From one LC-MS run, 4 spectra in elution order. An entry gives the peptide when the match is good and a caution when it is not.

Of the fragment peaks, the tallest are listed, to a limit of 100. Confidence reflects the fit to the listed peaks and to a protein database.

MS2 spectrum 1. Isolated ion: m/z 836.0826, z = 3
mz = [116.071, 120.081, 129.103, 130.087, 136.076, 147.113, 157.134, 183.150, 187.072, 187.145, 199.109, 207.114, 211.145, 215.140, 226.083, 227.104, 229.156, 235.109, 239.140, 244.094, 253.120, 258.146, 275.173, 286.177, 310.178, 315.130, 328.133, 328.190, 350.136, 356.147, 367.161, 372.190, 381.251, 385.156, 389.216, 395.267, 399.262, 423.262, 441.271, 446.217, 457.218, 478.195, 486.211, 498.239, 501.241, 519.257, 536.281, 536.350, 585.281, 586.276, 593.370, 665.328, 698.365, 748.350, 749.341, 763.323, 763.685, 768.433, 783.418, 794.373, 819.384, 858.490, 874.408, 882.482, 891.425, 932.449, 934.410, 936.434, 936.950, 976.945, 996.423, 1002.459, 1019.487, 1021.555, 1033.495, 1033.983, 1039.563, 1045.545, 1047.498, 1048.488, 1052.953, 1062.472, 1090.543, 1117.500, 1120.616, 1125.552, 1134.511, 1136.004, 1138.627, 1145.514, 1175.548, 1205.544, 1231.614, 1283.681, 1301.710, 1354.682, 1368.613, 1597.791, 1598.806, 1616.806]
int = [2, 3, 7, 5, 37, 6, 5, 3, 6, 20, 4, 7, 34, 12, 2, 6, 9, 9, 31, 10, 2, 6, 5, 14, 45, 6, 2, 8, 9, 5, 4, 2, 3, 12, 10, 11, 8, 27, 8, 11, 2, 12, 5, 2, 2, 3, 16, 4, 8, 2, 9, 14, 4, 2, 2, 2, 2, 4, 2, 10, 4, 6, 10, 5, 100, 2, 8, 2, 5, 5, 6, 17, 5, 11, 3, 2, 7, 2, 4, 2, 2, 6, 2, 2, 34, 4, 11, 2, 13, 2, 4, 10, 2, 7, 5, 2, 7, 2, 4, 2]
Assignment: (ac)-TIAILGAGHYVYADQPEEFNQK (very strong, 99%)
Calculated monoisotopic mass: 2505.2176 Da
Backbone bonds with an ion: 16 of 21
Order not shown by the fragments: T1-I2, G6-Y10
Peak identities:
116.071 → a(1)
120.081 → F immonium
129.103 → y(1)-H2O
130.087 → y(1)-NH3
136.076 → Y immonium
147.113 → y(1)
187.072 → int AD
199.109 → int PE-CO
207.114 → int YA-CO
227.104 → int PE
229.156 → a(2)
235.109 → int YA
239.140 → b(2)-H2O
244.094 → int DQ
258.146 → y(2)-NH3
275.173 → y(2)
310.178 → b(3)-H2O
315.130 → int ADQ
328.190 → b(3)
350.136 → int YAD
356.147 → int PEE
372.190 → y(3)-NH3
389.216 → y(3)
423.262 → b(4)-H2O
441.271 → b(4)
446.217 → y(7)²⁺
457.218 → int GHYV
478.195 → int YADQ
501.241 → y(8)-H2O²⁺
519.257 → y(4)-NH3
536.281 → y(4)
536.350 → b(5)-H2O
593.370 → b(6)-H2O
665.328 → y(5)
794.373 → y(6)
858.490 → b(9)-H2O
874.408 → y(7)-NH3
891.425 → y(7)
976.945 → y(17)²⁺
1002.459 → y(8)-NH3
1019.487 → y(8)
1021.555 → b(10)-H2O
1033.495 → y(18)²⁺
1039.563 → b(10)
1120.616 → b(11)-H2O
1125.552 → y(20)²⁺
1134.511 → y(9)
1138.627 → b(11)
1205.544 → y(10)
1283.681 → b(12)-H2O
1301.710 → b(12)
1368.613 → y(11)
1597.791 → b(15)-H2O
1598.806 → b(15)-NH3

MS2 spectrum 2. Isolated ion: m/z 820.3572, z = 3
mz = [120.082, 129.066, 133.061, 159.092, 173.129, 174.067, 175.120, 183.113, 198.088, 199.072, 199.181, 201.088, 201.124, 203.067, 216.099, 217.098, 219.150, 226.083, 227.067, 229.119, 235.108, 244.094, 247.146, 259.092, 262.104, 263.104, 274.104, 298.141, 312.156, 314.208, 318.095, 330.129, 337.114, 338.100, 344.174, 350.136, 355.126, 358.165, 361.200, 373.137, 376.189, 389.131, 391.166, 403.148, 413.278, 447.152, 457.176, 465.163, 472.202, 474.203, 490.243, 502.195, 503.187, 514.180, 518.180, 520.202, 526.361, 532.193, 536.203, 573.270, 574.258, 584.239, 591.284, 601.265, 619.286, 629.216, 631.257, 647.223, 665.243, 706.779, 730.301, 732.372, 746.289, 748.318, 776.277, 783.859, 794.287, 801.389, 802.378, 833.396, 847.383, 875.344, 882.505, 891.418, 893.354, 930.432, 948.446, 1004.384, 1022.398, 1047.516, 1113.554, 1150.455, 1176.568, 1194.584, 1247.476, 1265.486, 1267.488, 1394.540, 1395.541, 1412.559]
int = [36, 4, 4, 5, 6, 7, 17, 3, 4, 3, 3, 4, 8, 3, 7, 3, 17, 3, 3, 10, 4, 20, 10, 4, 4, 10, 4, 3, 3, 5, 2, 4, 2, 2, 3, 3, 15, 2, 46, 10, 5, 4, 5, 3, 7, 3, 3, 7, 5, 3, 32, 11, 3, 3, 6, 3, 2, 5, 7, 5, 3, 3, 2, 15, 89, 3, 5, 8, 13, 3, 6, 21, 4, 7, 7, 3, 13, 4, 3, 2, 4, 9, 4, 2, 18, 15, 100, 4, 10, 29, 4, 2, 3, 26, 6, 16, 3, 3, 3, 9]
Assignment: FDSDAEEVEN(deam)QFVESIEEWR (weak, 60%); alternatively FDSDAEEVENQ(deam)FVESIEEWR (weak, 40%)
Peak identities (best match):
120.082 → F immonium
159.092 → W immonium
173.129 → int SI-CO
175.120 → y(1)
183.113 → int SI-H2O
201.088 → int AE
201.124 → int SI
203.067 → int DS
216.099 → int N(deam)Q-CO
219.150 → int FV-CO
229.119 → int EV
235.108 → a(2)
244.094 → int N(deam)Q
247.146 → int FV
259.092 → int EE
263.104 → b(2)
274.104 → int SDA
318.095 → int DSD
330.129 → int AEE
344.174 → y(2)-NH3
350.136 → b(3)
355.126 → int EN(deam)Q-H2O
358.165 → int EEV
361.200 → y(2)
373.137 → int EN(deam)Q
376.189 → int FVE
389.131 → int DSDA
391.166 → int N(deam)QF
403.148 → int SDAE
447.152 → b(4)-H2O
465.163 → b(4)
472.202 → int VEN(deam)Q
490.243 → y(3)
520.202 → int EN(deam)QF
536.203 → b(5)
619.286 → y(4)
665.243 → b(6)
732.372 → y(5)
776.277 → b(7)-H2O
783.859 → y(12)²⁺
794.287 → b(7)
801.389 → y(6)-H2O
802.378 → y(6)-NH3
833.396 → y(13)²⁺
875.344 → b(8)-H2O
893.354 → b(8)
930.432 → y(7)-H2O
948.446 → y(7)
1004.384 → b(9)-H2O
1022.398 → b(9)
1047.516 → y(8)
1176.568 → y(9)-H2O
1194.584 → y(9)
1247.476 → b(11)-H2O
1265.486 → b(11)
1394.540 → b(12)-H2O
1395.541 → b(12)-H2O M+1
1412.559 → b(12)

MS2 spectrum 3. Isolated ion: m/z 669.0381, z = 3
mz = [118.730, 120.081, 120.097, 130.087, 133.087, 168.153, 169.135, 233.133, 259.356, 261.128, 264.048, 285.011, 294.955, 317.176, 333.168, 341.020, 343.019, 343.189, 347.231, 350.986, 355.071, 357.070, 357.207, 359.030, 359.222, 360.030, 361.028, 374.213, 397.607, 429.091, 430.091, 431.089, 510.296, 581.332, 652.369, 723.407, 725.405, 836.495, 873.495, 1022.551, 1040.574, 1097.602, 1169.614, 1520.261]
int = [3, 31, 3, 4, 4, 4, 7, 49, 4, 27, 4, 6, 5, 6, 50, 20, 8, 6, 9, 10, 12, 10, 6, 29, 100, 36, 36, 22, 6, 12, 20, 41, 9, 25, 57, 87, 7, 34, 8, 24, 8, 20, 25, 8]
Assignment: M(ox)ILLGHNLGGFLAAAYSLK (very strong, 99%)
Calculated monoisotopic mass: 2004.0867 Da
Backbone bonds with an ion: 11 of 18
Order not shown by the fragments: M1-I2, L4-L8, S17-K19
Peak identities:
120.081 → F immonium
130.087 → y(1)-NH3
233.133 → a(2)
261.128 → b(2)
347.231 → y(3)
374.213 → b(3)
510.296 → y(4)
581.332 → y(5)
652.369 → y(6)
723.407 → y(7)
836.495 → y(8)
1022.551 → b(10)
1040.574 → y(10)
1097.602 → y(11)
1169.614 → b(11)

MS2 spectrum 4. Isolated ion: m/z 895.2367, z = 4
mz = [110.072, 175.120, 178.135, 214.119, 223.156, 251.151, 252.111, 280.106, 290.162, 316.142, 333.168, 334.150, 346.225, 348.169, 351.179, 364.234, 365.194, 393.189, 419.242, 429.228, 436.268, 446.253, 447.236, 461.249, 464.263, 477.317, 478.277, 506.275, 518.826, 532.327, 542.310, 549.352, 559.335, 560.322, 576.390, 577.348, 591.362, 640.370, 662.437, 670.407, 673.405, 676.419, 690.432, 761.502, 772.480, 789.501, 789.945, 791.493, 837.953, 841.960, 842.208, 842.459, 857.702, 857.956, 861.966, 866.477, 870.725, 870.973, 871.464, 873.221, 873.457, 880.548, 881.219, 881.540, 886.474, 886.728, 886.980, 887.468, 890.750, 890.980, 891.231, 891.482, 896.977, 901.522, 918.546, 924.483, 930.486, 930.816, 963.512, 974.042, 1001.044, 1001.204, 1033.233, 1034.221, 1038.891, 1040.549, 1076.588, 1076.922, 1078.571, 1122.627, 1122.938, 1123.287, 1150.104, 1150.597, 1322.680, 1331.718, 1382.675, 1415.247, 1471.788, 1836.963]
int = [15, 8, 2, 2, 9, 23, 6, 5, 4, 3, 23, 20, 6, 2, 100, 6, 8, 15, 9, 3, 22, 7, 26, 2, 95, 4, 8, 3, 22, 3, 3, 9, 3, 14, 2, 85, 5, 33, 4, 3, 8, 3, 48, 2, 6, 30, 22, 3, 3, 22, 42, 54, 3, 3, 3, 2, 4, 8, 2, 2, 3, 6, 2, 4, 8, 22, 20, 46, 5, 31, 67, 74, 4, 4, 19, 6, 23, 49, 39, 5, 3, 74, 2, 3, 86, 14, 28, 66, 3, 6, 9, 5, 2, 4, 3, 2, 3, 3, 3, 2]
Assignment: VNHLILVEPWGFPERPDLADQDRPIPVWIR (strong, 90%)
Calculated monoisotopic mass: 3576.8994 Da
Backbone bonds with an ion: 14 of 29
Order not shown by the fragments: V1-N2, P9-E14, R15-D17, L18-D20, Q21-D22, P24-I25, P26-I29
Peak identities:
110.072 → H immonium
175.120 → y(1)
214.119 → b(2)
223.156 → int HL-CO
251.151 → int HL
252.111 → int NH
333.168 → b(3)-H2O
334.150 → b(3)-NH3
351.179 → b(3)
364.234 → int HLI
365.194 → int NHL
436.268 → a(4)
446.253 → b(4)-H2O
447.236 → b(4)-NH3
464.263 → b(4)
477.317 → int HLIL
478.277 → int NHLI
518.826 → y(8)²⁺
549.352 → a(5)
559.335 → b(5)-H2O
560.322 → b(5)-NH3
577.348 → b(5)
640.370 → y(10)²⁺
662.437 → a(6)
670.407 → y(5)
673.405 → b(6)-NH3
690.432 → b(6)
761.502 → a(7)
772.480 → b(7)-NH3
789.501 → b(7)
789.945 → y(13)²⁺
841.960 → y(28)⁴⁺
842.208 → y(28)⁴⁺ M+1
842.459 → y(28)⁴⁺ M+2
880.548 → y(7)
886.980 → y(15)-H2O²⁺
887.468 → y(22)³⁺
890.980 → precursor-NH3⁴⁺
891.231 → precursor-NH3⁴⁺ M+1
891.482 → precursor-NH3⁴⁺ M+2
901.522 → b(8)-NH3
918.546 → b(8)
930.486 → y(23)³⁺
930.816 → y(23)³⁺ M+1
963.512 → y(24)³⁺
974.042 → y(16)²⁺
1001.204 → y(25)³⁺
1038.891 → y(26)³⁺
1076.588 → y(27)³⁺
1076.922 → y(27)³⁺ M+1
1078.571 → y(18)-NH3²⁺
1150.104 → b(20)²⁺
1150.597 → b(20)²⁺ M+1

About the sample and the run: This sample is of Homo sapiens origin. Proteins were subjected to digestion with trypsin. Fragment ions were generated by HCD.